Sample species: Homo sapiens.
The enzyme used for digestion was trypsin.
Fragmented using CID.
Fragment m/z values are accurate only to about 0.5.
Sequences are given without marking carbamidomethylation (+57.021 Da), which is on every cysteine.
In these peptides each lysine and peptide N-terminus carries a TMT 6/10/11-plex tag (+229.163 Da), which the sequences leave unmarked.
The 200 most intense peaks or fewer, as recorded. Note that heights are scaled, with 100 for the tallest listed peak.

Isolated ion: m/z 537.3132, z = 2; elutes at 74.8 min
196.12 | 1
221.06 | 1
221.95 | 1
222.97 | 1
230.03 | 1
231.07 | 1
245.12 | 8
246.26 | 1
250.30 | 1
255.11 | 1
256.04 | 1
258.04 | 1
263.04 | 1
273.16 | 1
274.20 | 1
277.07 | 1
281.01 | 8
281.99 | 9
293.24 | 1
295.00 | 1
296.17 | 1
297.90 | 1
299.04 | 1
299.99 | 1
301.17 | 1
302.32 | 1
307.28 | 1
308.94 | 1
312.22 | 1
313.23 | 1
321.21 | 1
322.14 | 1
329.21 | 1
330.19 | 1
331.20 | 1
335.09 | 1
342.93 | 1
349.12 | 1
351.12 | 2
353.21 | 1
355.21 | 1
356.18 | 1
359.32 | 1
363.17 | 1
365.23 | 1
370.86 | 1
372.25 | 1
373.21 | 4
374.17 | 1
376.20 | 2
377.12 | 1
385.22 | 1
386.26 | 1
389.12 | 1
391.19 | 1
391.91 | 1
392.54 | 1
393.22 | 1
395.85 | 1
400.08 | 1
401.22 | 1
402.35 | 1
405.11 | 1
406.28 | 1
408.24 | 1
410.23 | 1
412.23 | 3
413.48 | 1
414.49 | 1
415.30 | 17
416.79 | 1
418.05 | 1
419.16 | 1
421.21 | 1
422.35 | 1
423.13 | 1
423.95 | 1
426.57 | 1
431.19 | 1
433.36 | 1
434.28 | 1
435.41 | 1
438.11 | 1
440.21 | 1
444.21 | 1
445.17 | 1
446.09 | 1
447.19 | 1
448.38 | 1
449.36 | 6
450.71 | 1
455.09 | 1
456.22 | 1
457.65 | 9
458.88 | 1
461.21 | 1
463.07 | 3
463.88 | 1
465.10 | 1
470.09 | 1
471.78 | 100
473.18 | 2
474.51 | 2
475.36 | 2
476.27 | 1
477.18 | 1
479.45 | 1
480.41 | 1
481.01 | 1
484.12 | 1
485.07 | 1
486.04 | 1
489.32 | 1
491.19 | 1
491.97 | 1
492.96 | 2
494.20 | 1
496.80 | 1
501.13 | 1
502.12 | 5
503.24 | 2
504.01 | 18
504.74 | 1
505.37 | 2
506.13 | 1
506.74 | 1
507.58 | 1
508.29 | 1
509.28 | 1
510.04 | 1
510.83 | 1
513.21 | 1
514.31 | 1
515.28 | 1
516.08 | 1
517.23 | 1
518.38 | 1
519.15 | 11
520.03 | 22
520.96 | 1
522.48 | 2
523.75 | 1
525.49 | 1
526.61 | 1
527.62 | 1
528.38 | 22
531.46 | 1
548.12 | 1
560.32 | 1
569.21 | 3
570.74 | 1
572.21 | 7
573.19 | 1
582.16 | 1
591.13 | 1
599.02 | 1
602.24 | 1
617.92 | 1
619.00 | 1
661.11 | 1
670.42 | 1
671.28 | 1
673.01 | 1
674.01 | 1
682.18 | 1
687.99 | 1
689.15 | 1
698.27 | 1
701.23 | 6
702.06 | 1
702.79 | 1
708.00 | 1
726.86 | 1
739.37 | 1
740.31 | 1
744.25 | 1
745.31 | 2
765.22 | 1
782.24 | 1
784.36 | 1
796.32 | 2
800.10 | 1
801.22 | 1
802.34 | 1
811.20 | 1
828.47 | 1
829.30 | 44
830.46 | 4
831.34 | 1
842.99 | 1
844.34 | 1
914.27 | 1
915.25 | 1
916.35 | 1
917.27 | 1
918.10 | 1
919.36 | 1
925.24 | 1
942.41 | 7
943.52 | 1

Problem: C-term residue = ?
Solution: Leucine or isoleucine [L/I].

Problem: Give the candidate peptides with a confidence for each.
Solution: VGWEQLL
ID confidence: near certain, 99%

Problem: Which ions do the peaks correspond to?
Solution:
- b5, 829.30
- precursor-H2O^2+, 528.38
- y2, 245.12
- b6, 942.41
- b3, 572.21
- b4, 701.23
- y4, 502.12
- b5 isotope, 830.46
- y3, 373.21
- y4 isotope, 503.24
- b6 isotope, 943.52
- b4 isotope, 702.06
- b3 isotope, 573.19
- y3 isotope, 374.17

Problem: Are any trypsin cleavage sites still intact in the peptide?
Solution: No site was missed.

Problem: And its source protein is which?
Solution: Alpha-actinin-1 (ACTN1, P12814), residues 715 to 721 (other genes whose proteins hold it: 2).

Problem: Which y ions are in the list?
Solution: y2, y3 and y4.

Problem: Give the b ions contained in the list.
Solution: b3, b4, b5 and b6.